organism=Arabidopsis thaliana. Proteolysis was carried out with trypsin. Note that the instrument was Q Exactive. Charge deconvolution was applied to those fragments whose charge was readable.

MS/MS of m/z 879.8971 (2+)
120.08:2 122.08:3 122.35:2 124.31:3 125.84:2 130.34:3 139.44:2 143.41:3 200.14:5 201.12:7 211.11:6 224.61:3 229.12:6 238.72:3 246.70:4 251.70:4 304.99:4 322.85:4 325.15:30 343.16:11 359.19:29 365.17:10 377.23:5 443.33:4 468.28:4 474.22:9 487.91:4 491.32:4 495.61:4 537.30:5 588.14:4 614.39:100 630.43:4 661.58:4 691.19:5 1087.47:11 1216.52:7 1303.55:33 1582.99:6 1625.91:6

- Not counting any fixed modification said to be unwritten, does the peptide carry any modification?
  None.

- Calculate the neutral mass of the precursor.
  Using (m/z − 1.00728) × 2, the mass is 1757.780 Da.

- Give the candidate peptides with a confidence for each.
    EVNLSEGYYVMDPDK | firm

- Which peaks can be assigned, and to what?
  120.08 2 ?
122.08 3 ?
122.35 2 ?
124.31 3 ?
125.84 2 ?
130.34 3 ?
139.44 2 ?
143.41 3 ?
200.14 5 ?
201.12 7 a2
211.11 6 b2-18
224.61 3 ?
229.12 6 b2
238.72 3 ?
246.70 4 ?
251.70 4 ?
304.99 4 ?
322.85 4 ?
325.15 30 b3-18
343.16 11 b3
359.19 29 y3
365.17 10 ?
377.23 5 ?
443.33 4 ?
468.28 4 ?
474.22 9 y4
487.91 4 ?
491.32 4 ?
495.61 4 ?
537.30 5 ?
588.14 4 ?
614.39 100 ?
630.43 4 ?
661.58 4 ?
691.19 5 ?
1087.47 11 y9
1216.52 7 y10
1303.55 33 y11
1582.99 6 ?
1625.91 6 ?

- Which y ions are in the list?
  y3, y4, y9, y10 and y11.

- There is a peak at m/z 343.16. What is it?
  Peak m/z 343.16 -> b3: the first 3 residues (EVN), charge 1+.

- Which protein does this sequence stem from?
  Glutamate decarboxylase 2 (GAD2, Q42472), residues 179 to 193; number of other genes with the same peptide: 1.